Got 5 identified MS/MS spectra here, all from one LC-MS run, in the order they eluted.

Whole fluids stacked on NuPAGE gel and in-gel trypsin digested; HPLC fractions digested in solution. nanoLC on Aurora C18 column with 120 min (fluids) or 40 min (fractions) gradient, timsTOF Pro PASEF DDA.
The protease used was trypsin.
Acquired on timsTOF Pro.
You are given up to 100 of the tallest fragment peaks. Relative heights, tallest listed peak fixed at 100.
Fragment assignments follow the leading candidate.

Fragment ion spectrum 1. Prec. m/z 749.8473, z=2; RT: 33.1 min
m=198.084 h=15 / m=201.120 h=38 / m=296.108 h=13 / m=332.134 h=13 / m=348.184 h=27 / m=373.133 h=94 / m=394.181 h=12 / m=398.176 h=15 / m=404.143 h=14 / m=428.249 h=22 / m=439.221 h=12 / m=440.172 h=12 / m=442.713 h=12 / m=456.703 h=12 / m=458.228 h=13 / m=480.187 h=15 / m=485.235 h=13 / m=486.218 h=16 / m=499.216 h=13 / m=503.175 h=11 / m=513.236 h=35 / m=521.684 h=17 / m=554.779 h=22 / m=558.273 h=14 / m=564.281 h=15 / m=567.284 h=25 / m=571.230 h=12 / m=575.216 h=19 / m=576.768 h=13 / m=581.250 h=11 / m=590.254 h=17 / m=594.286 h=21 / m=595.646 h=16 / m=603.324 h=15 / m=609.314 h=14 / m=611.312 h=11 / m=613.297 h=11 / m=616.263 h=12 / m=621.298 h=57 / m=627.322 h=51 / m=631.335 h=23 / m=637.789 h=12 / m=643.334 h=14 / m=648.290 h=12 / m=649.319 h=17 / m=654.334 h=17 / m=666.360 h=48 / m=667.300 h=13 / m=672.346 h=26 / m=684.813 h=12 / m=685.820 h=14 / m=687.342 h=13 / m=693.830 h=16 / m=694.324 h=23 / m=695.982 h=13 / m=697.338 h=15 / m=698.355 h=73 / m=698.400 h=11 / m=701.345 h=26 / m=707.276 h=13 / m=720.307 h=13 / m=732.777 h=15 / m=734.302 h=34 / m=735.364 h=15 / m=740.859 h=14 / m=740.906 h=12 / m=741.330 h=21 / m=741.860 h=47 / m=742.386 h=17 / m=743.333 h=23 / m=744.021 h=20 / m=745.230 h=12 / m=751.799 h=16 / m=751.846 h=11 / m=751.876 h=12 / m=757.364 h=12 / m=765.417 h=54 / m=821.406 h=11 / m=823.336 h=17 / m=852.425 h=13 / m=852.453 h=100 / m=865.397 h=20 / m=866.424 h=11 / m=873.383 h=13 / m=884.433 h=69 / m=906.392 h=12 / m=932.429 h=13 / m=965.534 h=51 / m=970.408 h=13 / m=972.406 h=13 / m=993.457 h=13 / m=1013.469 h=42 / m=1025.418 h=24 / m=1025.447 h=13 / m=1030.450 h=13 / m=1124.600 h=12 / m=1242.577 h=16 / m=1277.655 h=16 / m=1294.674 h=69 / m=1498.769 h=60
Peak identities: 348.184: y3 +NSK | 627.322: y6 +HAA | 698.355: y7 +A | 884.433: y8 +W | 1013.469: y9 +E | 621.298: y11 2+ +DI | 373.133: b4 | 486.218: b5 +I | 609.314: y6-H2O | 866.424: y8-H2O | 554.779: y10-H2O 2+ | 741.330: prec-NH3 2+ | 394.181: int HAAN
Candidate: DAADIEWAHAANSK
Posterior probability: 0.99
Elemental formula: C64H95N19O23
Theoretical neutral mass: 1497.6848 Da
Precursor error: -3.2 ppm
Matched intensity: 23%
Bonds covered: 7 of 13

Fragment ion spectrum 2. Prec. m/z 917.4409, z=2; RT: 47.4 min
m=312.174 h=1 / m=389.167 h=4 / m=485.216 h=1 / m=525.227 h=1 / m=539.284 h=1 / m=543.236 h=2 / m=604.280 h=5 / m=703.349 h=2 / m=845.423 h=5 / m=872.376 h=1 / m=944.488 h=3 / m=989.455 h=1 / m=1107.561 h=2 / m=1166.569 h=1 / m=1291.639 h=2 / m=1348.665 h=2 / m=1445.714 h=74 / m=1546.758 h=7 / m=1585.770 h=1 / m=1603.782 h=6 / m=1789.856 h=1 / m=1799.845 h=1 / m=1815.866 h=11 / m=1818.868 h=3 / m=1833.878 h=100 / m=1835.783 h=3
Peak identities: 312.174: y2 +HR | 604.280: y4 +YE | 703.349: y5 +V | 845.423: y7 +AA | 944.488: y8 +V | 1107.561: y9 +Y | 1291.639: y11 +PS | 1348.665: y12 +G | 1445.714: y13 +P | 1546.758: y14 +T | 1603.782: y15 +G | 389.167: b4 | 543.236: b6 +PG | 989.455: b10 | 1585.770: y15-H2O | 525.227: b6-H2O | 872.376: b9-H2O | 1833.878: prec
Candidate: TEGTPGPSYVAAVYEHR
Posterior probability: 0.99
Elemental formula: C81H120N22O27
Theoretical neutral mass: 1832.8693 Da
Precursor error: -1.1 ppm
Matched intensity: 90%
Bonds covered: 11 of 16

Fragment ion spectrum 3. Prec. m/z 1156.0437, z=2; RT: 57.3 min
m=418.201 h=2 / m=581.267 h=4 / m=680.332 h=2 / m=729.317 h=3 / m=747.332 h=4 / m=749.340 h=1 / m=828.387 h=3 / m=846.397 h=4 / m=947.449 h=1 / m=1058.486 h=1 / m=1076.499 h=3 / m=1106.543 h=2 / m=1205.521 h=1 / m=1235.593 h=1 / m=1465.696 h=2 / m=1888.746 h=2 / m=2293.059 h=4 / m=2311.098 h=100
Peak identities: 418.201: y3 +ENR | 581.267: y4 +Y | 680.332: y5 +V | 1106.543: y9 | 1235.593: y10 +E | 1465.696: y12 +TE | 747.332: b7 | 846.397: b8 +V | 947.449: b9 +T | 1076.499: b10 +E | 1205.521: b11 +E | 729.317: b7-H2O | 828.387: b8-H2O | 1058.486: b10-H2O
Candidate: VTEC[Carbamidomethyl]GTVVTEEPDTIVYENR
Posterior probability: 0.90
Elemental formula: C97H155N25O38S
Theoretical neutral mass: 2310.0686 Da
Precursor error: +1.9 ppm
Matched intensity: 24%
Bonds covered: 8 of 19

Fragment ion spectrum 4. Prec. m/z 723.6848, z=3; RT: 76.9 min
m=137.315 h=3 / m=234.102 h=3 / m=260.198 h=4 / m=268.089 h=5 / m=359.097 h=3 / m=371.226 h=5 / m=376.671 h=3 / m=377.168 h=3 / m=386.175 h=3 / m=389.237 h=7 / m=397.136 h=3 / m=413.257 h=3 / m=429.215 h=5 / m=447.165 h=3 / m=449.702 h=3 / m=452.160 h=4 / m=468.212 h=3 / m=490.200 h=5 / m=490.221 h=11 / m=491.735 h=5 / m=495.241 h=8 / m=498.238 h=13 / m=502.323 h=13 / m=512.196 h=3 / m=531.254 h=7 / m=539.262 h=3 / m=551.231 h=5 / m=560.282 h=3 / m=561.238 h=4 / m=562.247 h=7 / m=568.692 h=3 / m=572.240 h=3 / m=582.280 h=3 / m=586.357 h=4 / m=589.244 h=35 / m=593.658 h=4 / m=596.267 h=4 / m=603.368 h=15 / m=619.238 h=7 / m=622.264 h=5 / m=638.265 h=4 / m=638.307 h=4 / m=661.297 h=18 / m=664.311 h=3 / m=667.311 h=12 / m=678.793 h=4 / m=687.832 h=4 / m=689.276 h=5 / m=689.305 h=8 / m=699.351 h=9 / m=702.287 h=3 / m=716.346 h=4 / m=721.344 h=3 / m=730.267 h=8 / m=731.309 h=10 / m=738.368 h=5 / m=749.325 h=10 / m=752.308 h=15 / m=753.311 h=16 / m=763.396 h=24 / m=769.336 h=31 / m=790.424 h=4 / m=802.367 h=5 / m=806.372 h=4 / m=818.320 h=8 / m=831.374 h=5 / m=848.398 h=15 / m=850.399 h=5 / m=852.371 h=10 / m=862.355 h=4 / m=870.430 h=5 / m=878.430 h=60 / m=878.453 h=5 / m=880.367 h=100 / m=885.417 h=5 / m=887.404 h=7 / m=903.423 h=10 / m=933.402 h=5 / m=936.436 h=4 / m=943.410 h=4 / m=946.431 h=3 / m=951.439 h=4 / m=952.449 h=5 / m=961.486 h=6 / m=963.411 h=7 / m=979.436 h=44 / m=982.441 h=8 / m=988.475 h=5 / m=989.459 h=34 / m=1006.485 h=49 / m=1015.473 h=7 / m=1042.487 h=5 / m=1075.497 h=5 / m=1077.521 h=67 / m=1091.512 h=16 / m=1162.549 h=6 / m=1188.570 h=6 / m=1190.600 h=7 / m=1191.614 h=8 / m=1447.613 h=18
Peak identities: 260.198: y2 +LK | 389.237: y3 +E | 502.323: y4 +I | 603.368: y5 +T | 763.396: y6 +C[Carbamidomethyl] | 878.430: y7 +D | 1006.485: y8 +Q | 1077.521: y9 +A | 539.262: y9 2+ | 1190.600: y10 +L | 429.215: b4 | 589.244: b5 +C[Carbamidomethyl] | 752.308: b6 +Y | 880.367: b7 +Q | 979.436: b8 +V | 371.226: y3-H2O | 988.475: y8-H2O | 989.459: y8-NH3 | 862.355: b7-H2O | 1075.497: b9-NH3 | 852.371: a7 | 951.439: a8 | 452.160: int C[Carbamidomethyl]YQ | 749.325: int PLSC[Carbamidomethyl]YQ | 952.449: a8 M+1
Candidate: MPLSC[Carbamidomethyl]YQVLAQDC[Carbamidomethyl]TIELK
Posterior probability: 0.99
Elemental formula: C93H153N23O30S3
Theoretical neutral mass: 2168.0316 Da
Precursor error: +0.5 ppm
Matched intensity: 53%
Bonds covered: 13 of 17

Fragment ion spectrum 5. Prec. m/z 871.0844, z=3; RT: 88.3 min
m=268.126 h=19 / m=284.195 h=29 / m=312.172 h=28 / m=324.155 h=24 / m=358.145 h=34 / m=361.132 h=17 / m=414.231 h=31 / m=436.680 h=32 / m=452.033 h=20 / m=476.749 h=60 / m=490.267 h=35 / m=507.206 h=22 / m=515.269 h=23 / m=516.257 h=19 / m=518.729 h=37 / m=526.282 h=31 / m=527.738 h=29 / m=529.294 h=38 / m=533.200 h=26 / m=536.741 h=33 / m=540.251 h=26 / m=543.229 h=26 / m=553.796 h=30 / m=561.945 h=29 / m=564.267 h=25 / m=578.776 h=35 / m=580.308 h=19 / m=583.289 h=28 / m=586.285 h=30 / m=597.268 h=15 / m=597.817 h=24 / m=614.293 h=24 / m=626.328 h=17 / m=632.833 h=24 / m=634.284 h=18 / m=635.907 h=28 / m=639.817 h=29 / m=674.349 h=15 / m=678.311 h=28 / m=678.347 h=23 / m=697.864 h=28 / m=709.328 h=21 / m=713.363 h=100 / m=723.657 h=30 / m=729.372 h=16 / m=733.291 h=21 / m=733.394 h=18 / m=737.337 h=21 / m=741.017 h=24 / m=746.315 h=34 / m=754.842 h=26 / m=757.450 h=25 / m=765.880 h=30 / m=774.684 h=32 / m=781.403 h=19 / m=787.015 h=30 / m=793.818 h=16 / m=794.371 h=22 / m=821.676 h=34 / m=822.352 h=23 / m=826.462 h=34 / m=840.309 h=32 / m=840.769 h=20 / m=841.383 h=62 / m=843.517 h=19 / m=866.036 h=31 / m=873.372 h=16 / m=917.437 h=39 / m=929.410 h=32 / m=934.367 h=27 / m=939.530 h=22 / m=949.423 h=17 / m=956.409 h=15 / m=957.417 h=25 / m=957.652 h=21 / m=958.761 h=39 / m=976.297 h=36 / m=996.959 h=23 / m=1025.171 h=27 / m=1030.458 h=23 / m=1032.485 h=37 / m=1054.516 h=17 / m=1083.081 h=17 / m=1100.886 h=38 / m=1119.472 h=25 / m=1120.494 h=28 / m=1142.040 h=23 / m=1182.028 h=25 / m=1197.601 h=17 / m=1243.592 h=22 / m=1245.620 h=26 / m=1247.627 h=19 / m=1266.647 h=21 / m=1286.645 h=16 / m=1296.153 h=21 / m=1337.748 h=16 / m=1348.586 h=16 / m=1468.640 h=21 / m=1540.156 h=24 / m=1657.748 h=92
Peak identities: 841.383: y6 | 956.409: y7 +D | 1119.472: y8 +Y | 1657.748: y14 | 1142.040: y20 2+ | 614.293: b6 | 540.251: b5-NH3 | 597.268: b6-NH3
Candidate: QISPMGLVQPAAAEVYDYYNPER
Posterior probability: 0.90
Elemental formula: C117H175N29O37S
Theoretical neutral mass: 2610.2424 Da
Precursor error: -4.2 ppm
Matched intensity: 10%
Bonds covered: 6 of 22